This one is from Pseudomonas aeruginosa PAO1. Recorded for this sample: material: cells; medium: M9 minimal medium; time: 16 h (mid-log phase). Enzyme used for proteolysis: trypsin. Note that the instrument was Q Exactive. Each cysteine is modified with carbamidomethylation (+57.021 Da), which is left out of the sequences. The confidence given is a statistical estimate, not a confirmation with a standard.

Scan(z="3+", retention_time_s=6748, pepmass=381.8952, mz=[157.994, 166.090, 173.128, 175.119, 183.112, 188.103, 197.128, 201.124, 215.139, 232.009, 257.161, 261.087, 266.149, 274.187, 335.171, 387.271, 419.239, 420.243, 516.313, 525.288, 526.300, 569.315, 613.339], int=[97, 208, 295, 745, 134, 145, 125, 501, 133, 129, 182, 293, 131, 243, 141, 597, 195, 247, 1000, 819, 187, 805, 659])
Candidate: VTVQSLEIVR, 0.98
Modified residues: none
Molecular formula: C50H90N14O16
Mass error: -1.9 ppm
Matched intensity: 46%
Bond coverage: 5 of 9
Source protein: Large ribosomal subunit protein uL3 (rplC, Q9HWD5)
Protein's organism: Pseudomonas aeruginosa
Observed mass: 1142.664 Da
Residues the ladder does not order: V1-T2, V3-L6
Fragment matches: {"a2": 173.128, "y1": 175.119, "b2-H2O": 183.112, "b2": 201.124, "y2-NH3": 257.161, "y2": 274.187, "y3": 387.271, "y4": 516.313}